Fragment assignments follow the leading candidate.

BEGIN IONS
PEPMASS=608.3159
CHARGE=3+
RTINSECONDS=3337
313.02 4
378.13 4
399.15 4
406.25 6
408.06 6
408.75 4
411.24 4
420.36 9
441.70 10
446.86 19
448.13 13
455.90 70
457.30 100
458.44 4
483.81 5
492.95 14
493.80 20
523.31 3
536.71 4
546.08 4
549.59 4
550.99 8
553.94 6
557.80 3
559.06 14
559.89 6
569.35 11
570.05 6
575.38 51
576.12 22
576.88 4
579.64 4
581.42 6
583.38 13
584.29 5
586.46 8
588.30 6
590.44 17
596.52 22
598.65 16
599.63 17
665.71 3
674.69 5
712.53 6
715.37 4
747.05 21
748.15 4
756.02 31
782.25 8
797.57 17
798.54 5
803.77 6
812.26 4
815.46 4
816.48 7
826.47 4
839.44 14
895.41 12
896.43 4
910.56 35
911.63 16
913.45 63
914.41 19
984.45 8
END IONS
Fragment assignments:
y4	378.13
y7 +AS(+79.97)V	715.37
y8 +T	816.48
y9 +P	913.45
y9²⁺	457.30
y10 +A	984.45
y10²⁺	492.95
y12²⁺ +TL	599.63
y16²⁺	756.02
b9	839.44
b9²⁺	420.36
b10 +A	910.56
b10²⁺	455.90
b13²⁺ +PTA	590.44
y9-H3PO4	815.46
y9-H2O	895.41
y12-H3PO4²⁺	550.99
b10-H2O²⁺	446.86
b15-H3PO4²⁺	674.69
precursor-H3PO4³⁺	575.38
y9-H2O+i	896.43
b10+i	911.63
y9+i	914.41
Call: AKIPGTGTLAPTAS(+79.97)VSGSK
Probability: 0.70
Other candidates: AKIPGTGTLAPTASVS(+79.97)GSK [0.15]; AKIPGTGTLAPTASVSGS(+79.97)K [0.10]
The fragments leave the site open.
Protein: Reticulon-2 (Rtn2, O70622); Position in protein: 449-467; Taxon: Mus musculus; Observed mass: 1821.926 Da

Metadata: Sample from Mus musculus. Sample conditions: material: heart; extract: phosphopeptide enrichment (Fe-IMAC); method: LTQ Orbitrap Velos, CID ion trap MS/MS. Enzymatic digestion was performed using trypsin. Peptides were fragmented with CID. Low-resolution MS/MS; allow 0.5 m/z on fragment masses.